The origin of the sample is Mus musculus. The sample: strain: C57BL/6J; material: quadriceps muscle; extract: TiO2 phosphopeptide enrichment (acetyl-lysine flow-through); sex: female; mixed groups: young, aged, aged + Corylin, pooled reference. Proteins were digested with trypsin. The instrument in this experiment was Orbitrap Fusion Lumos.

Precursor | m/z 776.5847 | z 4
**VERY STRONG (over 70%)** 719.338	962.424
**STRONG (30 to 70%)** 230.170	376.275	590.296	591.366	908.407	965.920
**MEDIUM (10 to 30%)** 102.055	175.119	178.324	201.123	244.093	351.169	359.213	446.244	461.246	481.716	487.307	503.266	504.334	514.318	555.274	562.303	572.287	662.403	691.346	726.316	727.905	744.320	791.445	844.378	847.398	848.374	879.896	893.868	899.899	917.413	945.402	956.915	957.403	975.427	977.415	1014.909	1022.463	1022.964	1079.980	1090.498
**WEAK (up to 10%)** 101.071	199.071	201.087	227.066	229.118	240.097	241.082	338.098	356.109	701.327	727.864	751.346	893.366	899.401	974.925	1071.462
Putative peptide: [TMT6plex]-ESGSEQDLDGAGERAS[Phospho]DLEEEENATR
Estimated confidence: 99%
Calculated mass: 3102.3102 Da | Explained intensity: 68% | Bond coverage: 15 of 25 | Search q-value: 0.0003 | From protein: Zinc finger CCCH domain-containing protein 18 (Zc3h18, Q0P678) | Position in protein: 30-55 | Precursor neutral mass: 3102.310 Da | Residues the ladder does not order: G10-A11, G12-D17, N23-T25
Annotation: 101.071 -> imm(Q), 102.055 -> imm(E), 175.119 -> y1, 201.123 -> internal DL-CO, 229.118 -> internal DL, 230.170 -> whole tag, 244.093 -> internal QD, 359.213 -> b1, 446.244 -> b2, 461.246 -> y4, 503.266 -> b3, 562.303 -> a4, 572.287 -> b4-H2O, 590.296 -> b4, 691.346 -> a5, 701.327 -> b5-H2O, 719.338 -> b5, 751.346 -> y13-H3PO4^2+, 844.378 -> y15-H3PO4^2+, 847.398 -> b6, 848.374 -> y7, 879.896 -> y16-H3PO4^2+, 893.366 -> y15^2+, 893.868 -> y15^2+ isotope, 908.407 -> y17-H3PO4^2+, 945.402 -> b7-NH3, 957.403 -> y17^2+, 962.424 -> b7, 965.920 -> y18-H3PO4^2+, 977.415 -> y8, 1014.909 -> y18^2+, 1022.463 -> y19-H3PO4^2+, 1022.964 -> y19-H3PO4^2+ isotope, 1079.980 -> y20-H3PO4^2+, 1090.498 -> y9